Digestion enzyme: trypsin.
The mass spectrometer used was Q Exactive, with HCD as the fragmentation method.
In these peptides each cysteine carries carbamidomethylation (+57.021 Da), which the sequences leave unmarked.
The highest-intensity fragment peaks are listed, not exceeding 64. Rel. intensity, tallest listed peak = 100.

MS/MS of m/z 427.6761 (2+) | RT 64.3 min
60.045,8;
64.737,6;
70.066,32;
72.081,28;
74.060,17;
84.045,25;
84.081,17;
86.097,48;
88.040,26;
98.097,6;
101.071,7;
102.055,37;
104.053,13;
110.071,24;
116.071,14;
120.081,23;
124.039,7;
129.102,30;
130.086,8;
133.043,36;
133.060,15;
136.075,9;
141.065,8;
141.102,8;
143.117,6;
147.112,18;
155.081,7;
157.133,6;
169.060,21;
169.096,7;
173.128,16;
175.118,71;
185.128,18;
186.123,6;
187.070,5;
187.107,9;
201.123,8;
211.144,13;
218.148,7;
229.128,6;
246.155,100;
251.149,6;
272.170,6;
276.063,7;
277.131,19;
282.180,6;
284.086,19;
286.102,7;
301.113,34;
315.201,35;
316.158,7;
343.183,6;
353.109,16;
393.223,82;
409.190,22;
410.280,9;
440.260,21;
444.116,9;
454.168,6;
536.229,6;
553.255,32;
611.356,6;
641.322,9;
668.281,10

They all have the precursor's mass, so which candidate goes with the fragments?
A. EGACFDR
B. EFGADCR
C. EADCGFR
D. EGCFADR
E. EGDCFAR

Best fit: E
Matched b and y ions: 3 for A, 1 for B, 1 for C, 3 for D and 7 for E.

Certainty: 99%
Assigned peaks: y2 (246.155); y3 (393.223); y1 (175.118); a1 (102.055); imm(C(cam)) (133.043); y4 (553.255); imm(D) (88.040); imm(E-H2O) (84.045); imm(F) (120.081); b2-H2O (169.060); b3-H2O (284.086); y4 2+ (277.131); y5 (668.281); b4-H2O (444.116); y2-NH3 (229.128); y4-NH3 (536.229); b2 (187.070)